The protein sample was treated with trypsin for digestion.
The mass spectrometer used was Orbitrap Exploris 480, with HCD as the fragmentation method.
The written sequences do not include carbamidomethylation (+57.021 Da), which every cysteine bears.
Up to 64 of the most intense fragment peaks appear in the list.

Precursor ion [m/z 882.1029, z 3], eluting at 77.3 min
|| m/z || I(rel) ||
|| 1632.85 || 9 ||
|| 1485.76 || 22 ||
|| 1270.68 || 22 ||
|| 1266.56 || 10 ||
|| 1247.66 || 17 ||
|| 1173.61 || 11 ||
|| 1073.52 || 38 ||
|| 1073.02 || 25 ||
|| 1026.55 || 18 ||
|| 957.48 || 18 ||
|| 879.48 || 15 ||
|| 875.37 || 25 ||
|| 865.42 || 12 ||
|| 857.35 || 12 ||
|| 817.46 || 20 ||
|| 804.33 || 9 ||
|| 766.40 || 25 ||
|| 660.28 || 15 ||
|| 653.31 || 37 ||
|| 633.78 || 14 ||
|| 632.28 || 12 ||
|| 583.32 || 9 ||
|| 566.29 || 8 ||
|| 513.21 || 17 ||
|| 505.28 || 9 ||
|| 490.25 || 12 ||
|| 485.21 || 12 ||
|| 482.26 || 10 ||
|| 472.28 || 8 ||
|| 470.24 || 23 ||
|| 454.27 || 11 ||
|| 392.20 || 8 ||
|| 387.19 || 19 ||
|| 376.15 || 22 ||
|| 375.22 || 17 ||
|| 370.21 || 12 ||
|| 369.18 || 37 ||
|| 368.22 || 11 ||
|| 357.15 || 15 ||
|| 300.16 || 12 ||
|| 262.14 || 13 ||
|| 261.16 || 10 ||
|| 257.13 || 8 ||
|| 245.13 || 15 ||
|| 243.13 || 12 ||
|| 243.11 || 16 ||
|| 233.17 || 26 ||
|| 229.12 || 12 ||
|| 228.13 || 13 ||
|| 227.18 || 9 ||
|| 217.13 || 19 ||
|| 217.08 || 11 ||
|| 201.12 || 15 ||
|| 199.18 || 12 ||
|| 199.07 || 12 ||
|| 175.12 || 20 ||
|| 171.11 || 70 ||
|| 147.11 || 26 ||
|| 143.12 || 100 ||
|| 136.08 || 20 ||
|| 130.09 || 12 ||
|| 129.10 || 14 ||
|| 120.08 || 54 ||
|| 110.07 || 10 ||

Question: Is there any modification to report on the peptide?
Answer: No, there is none to report.

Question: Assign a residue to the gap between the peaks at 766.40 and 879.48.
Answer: The gap amounts to 113.08; the matching residue is leucine or isoleucine (L/I) at residue mass 113.08.

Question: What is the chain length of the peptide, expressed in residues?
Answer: The peptide is 23 residues long.

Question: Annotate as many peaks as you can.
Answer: y1 +K (147.11) | y2 +D (262.14) | y3 +L (375.22) | y4 +D (490.25) | y5 +Y (653.31) | y6 +I (766.40) | y7 +L (879.48) | y8 +F (1026.55) | y9 +F (1173.61) | y10 +P (1270.68) | y13 +GSA (1485.76) | y14 +F (1632.85) | y18++ (1073.02) | b2 +GL (171.11) | b3 +E (300.16) | b4 +S (387.19) | y1-H2O (129.10) | y1-NH3 (130.09) | b4-H2O (369.18) | b5-H2O (482.26) | a2 (143.12) | internal-ES-H2O (199.07) | internal-LI-CO (199.18) | internal-SI (201.12) | internal-ES (217.08) | internal-PF-CO (217.13) | internal-LI (227.18) | internal-DL (229.12) | internal-FL-CO (233.17) | internal-LE (243.13) | internal-PF (245.13) | internal-FL (261.16) | internal-PYD (376.15) | internal-PFF (392.20) | internal-PFFL (505.28) | internal-PYDH (513.21) | internal-PYDHF (660.28) | immonium H (110.07) | immonium F (120.08) | immonium Y (136.08) | y18++ isotope (1073.52)

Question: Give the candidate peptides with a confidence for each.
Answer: GLESIPYDHFGSAPFFLIYDLDK
Confidence: firm, 99%

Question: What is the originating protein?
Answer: Diguanylate cyclase (GQ588_12120, A0A857DJ63), residues 12 to 34.